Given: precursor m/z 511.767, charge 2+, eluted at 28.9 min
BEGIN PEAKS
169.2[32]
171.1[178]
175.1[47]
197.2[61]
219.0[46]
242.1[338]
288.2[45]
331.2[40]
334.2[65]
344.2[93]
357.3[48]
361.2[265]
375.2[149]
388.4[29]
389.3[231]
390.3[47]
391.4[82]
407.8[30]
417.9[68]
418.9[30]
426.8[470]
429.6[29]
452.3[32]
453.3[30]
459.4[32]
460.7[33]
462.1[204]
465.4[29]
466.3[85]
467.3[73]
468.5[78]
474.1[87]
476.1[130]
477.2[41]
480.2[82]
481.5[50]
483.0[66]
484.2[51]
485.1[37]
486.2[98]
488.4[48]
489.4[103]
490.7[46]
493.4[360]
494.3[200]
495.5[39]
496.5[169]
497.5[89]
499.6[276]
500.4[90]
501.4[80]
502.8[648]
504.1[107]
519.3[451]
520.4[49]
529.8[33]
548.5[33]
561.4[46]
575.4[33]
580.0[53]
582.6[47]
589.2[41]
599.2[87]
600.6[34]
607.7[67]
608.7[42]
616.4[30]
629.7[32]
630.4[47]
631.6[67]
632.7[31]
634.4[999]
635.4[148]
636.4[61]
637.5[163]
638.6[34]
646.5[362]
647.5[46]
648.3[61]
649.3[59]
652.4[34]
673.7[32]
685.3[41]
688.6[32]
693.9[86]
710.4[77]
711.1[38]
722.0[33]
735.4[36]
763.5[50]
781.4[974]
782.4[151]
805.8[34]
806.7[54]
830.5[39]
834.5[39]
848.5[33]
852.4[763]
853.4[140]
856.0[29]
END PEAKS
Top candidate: GLAFDGSSIR 99%
Chemical formula: C44H71N13O15 | Theoretical neutral mass: 1021.5193 Da | Matched intensity: 55% | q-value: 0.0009 | Protein match: Glutamine synthetase (glnA1, P9WN39) | Position in protein: 50-59 | Species: Mycobacterium tuberculosis | Measured neutral mass: 1021.519 Da | Cleavage: one end was not made by the enzyme
Ions assigned: 171.1 = b2, 175.1 = y1, 242.1 = b3, 288.2 = y2, 361.2 = a4, 375.2 = y3, 389.3 = b4, 390.3 = b4 M+1, 391.4 = y7++, 426.8 = y8++, 486.2 = b5-H2O, 502.8 = prec-H2O++, 519.3 = y5, 520.4 = y5 M+1, 634.4 = y6, 635.4 = y6 M+1, 648.3 = b7, 735.4 = b8, 781.4 = y7, 782.4 = y7 M+1, 830.5 = b9-H2O, 848.5 = b9, 852.4 = y8, 853.4 = y8 M+1

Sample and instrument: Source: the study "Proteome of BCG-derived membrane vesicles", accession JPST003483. The sample originates from Mycobacterium tuberculosis variant bovis BCG. The proteomes of membrane vesicles (extracellular vesicles) from Mycobacterium bovis BCG were compared between two culture conditions: static culture in Sauton's medium, used for vaccine production, and planktonic culture in Mueller-Hinton II broth. Two samples came from each condition. The sample: strain: BCG; material: membrane vesicles; extract: SDS-PAGE in-gel tryptic digest. Proteolysis: trypsin. MS instrument: LTQ Orbitrap Velos Pro. Low-resolution MS/MS; allow 0.5 m/z on fragment masses.